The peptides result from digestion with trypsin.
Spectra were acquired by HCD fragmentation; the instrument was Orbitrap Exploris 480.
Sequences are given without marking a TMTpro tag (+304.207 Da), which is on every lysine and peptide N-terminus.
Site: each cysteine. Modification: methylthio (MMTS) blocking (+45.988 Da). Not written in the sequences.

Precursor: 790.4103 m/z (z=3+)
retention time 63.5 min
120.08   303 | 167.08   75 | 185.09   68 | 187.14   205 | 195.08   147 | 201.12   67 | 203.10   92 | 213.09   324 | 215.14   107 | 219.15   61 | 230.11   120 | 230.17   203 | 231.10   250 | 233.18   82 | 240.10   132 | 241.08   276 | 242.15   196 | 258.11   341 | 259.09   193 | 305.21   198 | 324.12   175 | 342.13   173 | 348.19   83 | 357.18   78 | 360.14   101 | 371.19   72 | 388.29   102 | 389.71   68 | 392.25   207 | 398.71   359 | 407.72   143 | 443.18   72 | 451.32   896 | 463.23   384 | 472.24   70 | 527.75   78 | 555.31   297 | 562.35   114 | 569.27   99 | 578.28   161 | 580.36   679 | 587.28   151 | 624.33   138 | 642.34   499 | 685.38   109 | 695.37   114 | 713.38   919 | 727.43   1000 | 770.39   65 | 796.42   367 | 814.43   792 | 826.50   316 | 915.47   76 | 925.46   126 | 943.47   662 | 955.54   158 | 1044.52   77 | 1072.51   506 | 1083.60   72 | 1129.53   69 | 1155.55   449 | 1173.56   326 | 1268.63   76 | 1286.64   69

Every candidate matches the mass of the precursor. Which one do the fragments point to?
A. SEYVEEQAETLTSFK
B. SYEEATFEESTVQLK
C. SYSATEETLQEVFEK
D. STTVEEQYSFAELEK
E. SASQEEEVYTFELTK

Selected: C, SYSATEETLQEVFEK.

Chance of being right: 0.99
Marked peaks: y1 (451.32), y2 (580.36), y3 (727.43), y4 (826.50), y5 (955.54), y6 (1083.60), b1 (392.25), b2 (555.31), b3 (642.34), b4 (713.38), b5 (814.43), b6 (943.47), b7 (1072.51), b8 (1173.56), b9 (1286.64), y2-H2O (562.35), b3-H2O (624.33), b4-H2O (695.37), b5-H2O (796.42), b6-H2O (925.46), b8-H2O (1155.55), b9-H2O (1268.63), a4 (685.38), a6 (915.47), a7 (1044.52), int(TL-CO) (187.14), int(TE-CO) (203.10), int(TE-H2O) (213.09), int(TL) (215.14), int(QE-CO) (230.11), int(TE) (231.10), int(QE-H2O) (240.10), int(EE-H2O) (241.08), int(LQ) (242.15), int(QE) (258.11), int(EE) (259.09), int(TEE-H2O) (342.13), int(QEV) (357.18), int(TEE) (360.14), int(LQE) (371.19), int(ETLQ) (472.24), immonium F (120.08), intact tag (305.21)